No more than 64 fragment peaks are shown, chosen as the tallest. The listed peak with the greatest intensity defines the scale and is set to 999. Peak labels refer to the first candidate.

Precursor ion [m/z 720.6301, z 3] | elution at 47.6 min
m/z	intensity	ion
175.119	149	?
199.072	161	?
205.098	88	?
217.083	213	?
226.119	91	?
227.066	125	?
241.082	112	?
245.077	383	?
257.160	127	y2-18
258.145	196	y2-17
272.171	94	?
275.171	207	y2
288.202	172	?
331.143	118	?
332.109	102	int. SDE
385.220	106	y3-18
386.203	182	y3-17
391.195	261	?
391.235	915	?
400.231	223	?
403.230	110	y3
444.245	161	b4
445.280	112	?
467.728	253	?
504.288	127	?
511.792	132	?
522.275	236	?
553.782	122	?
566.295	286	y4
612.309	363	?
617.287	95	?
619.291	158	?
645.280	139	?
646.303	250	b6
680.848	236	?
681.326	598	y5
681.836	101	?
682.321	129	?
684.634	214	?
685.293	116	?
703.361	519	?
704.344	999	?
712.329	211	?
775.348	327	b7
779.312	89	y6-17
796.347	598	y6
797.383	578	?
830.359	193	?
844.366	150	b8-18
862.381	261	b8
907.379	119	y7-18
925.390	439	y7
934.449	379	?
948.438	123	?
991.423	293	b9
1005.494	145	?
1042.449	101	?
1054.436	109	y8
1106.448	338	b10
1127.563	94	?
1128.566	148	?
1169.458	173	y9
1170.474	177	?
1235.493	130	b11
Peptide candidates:
#1 KSLDSDESEDEEDDYQQK - secure
Modifications: none
Elemental formula: C86H130N22O43
Error: +1.0 ppm
Intensity explained: 37%
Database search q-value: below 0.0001
Stretches of unproven order: K1-D4, S5-D6, Q17-K18

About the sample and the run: The study's record names Homo sapiens and Mus musculus. Protein digestion was performed with trypsin. The data come from Q Exactive.